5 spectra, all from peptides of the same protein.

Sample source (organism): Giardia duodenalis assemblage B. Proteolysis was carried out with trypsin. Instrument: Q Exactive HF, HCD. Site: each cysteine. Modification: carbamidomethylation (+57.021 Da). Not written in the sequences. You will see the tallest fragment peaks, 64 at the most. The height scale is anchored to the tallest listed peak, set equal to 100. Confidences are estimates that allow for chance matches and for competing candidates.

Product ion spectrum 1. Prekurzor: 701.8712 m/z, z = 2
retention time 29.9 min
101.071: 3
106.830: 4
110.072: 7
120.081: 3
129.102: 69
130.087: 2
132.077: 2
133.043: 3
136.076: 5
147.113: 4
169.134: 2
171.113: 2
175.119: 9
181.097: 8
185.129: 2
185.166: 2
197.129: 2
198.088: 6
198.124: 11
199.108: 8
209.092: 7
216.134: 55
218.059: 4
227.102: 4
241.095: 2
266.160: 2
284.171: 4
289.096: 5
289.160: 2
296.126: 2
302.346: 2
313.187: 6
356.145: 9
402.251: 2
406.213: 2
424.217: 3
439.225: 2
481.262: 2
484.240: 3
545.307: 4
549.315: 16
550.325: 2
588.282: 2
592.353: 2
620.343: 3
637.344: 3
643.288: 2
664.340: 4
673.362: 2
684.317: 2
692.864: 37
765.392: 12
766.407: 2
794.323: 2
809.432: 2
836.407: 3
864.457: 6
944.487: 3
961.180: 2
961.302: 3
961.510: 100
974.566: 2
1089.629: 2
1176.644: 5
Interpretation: EPSKPVTDFLNR
Conf.: 99%
Labelled peaks:
ion	m/z
y1	175.12
y2	289.16
y3	402.25
y4	549.32
y5	664.34
y6	765.39
y7	864.46
y8	961.51
y8^2+	481.26
y9^2+	545.31
y10	1176.64
y11^2+	637.34
b2	227.10
y8-17	944.49
b2-18	209.09
b3-18	296.13
b4-18	424.22
b6-18	620.34
b8-18	836.41
a2	199.11
precursor-18^2+	692.86
internal PV-28	169.13
internal PV	197.13
internal SK-18	198.12
internal SK	216.13
internal PSK	313.19
imm. F	120.08

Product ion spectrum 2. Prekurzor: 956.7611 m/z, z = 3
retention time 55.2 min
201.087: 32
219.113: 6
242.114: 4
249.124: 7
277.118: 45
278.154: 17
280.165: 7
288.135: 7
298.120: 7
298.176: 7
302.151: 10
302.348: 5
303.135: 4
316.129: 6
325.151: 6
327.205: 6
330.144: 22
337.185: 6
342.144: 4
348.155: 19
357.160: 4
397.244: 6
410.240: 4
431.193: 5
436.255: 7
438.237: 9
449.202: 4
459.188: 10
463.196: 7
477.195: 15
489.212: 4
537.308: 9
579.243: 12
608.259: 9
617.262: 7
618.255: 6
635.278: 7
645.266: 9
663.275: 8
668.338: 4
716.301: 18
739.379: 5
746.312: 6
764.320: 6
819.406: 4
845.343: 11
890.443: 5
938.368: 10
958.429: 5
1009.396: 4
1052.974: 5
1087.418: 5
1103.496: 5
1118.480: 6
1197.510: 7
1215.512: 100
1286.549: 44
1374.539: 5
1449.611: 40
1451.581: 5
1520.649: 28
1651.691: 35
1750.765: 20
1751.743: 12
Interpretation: EAFEWTGPSIVMAYAPCIEHGEDMK
Conf.: 99%
Labelled peaks:
ion	m/z
y2	278.15
y5	579.24
y6	716.30
y7	845.34
y8	958.43
y10	1215.51
y10^2+	608.26
y11	1286.55
y12	1449.61
y13	1520.65
y14	1651.69
y15	1750.77
y19^2+	1052.97
y20^2+	1103.50
b2	201.09
b3	348.16
b4	477.20
b5	663.28
b6	764.32
y10-18	1197.51
b3-18	330.14
b4-18	459.19
b5-18	645.27
b6-18	746.31
a4	449.20
a5	635.28
internal AF	219.11
internal GPS	242.11
internal FE-28	249.12
internal FE	277.12
internal PSI-18	280.17
internal WT	288.14
internal EW-18	298.12
internal PSI	298.18
internal VMA	302.15
internal EW	316.13
internal PSIV	397.24
internal FEW	463.20

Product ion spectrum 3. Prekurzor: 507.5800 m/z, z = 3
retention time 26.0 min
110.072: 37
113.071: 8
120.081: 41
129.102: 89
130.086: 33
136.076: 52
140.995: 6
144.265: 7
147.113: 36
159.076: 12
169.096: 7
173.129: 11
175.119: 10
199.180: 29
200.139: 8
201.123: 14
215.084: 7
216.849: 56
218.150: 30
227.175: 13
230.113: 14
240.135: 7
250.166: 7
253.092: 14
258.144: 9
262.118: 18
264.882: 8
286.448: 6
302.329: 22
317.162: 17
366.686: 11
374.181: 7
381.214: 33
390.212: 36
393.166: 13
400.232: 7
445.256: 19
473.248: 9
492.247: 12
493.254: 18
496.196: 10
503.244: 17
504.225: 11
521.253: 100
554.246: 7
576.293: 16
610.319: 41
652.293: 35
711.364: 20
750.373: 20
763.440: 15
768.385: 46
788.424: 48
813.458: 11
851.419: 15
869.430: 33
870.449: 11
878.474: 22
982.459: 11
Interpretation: KGGFMMTGTTQYAK
Conf.: 99%
Labelled peaks:
ion	m/z
y1	147.11
y2	218.15
y3	381.21
y5	610.32
y6	711.36
y7	768.39
y8	869.43
b4	390.21
b5	521.25
b6	652.29
y1-18	129.10
y1-17	130.09
y2-18	200.14
y2-17	201.12
y4-17	492.25
y7-18	750.37
y8-18	851.42
y9-18	982.46
b2-17	169.10
b3-18^2+	113.07
b5-18	503.24
b5-17	504.23
a5	493.25
internal TG	159.08
internal TQ	230.11
internal GGF	262.12
imm. F	120.08
imm. Y	136.08

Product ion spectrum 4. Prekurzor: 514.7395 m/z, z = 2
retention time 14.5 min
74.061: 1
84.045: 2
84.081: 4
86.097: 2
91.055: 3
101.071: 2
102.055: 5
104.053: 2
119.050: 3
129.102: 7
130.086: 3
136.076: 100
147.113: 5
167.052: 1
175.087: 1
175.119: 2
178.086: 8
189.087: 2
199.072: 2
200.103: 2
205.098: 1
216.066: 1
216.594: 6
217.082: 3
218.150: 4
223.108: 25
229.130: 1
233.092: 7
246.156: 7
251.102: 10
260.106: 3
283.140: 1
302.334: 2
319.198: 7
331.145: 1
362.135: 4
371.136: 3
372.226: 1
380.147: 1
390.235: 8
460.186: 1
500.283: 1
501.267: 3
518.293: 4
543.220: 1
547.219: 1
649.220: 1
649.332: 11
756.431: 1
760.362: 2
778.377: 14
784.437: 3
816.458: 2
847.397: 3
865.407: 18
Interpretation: YSEMQATAK
Conf.: 99%
Labelled peaks:
ion	m/z
y1	147.11
y2	218.15
y3	319.20
y4	390.24
y5	518.29
y6	649.33
y7	778.38
y8	865.41
b2	251.10
b3	380.15
y1-18	129.10
y1-17	130.09
y4-18	372.23
y5-18	500.28
y5-17	501.27
y7-18	760.36
y8-18	847.40
b2-18	233.09
b3-18	362.14
a2	223.11
internal SE-28	189.09
internal SE-18	199.07
internal QA	200.10
internal SE	217.08
internal MQ	260.11
internal MQA	331.15
internal EMQA	460.19
imm. T	74.06
imm. E-18	84.05
imm. K-17	84.08
imm. Q	101.07
imm. E	102.06
imm. M	104.05
imm. Y	136.08

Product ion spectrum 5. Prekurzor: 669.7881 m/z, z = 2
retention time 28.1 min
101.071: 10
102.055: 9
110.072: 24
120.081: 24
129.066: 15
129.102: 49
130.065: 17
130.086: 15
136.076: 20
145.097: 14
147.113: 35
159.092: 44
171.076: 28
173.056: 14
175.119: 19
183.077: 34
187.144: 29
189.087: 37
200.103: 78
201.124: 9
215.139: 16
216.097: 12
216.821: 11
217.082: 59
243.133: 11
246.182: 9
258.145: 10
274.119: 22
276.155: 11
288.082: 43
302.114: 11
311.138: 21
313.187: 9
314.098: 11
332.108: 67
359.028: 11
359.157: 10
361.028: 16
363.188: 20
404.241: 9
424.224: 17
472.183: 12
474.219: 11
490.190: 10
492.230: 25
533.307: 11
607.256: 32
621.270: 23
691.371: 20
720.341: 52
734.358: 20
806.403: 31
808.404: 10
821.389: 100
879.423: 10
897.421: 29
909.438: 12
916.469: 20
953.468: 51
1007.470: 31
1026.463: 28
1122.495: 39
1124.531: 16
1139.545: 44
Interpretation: TDDWTLDESEK
Conf.: 99%
Labelled peaks:
ion	m/z
y1	147.11
y2	276.16
y3	363.19
y4	492.23
y5	607.26
y6	720.34
y7	821.39
y8	1007.47
y9	1122.50
b2	217.08
b3	332.11
y1-18	129.10
y1-17	130.09
y2-18	258.15
y4-18	474.22
b3-18	314.10
a2	189.09
imm. E	102.06
imm. W	159.09

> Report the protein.
Pyruvate dehydrogenase (Ferredoxin/flavodoxin-dependent) (QR46_1014, A0A132NY12).

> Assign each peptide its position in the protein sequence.
KGGFMMTGTTQYAK (678-691), TDDWTLDESEK (812-822), EAFEWTGPSIVMAYAPCIEHGEDMK (1089-1113), EPSKPVTDFLNR (1145-1156), YSEMQATAK (1189-1197).

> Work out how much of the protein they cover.
The covered part amounts to 71 of 1199 residues (6%).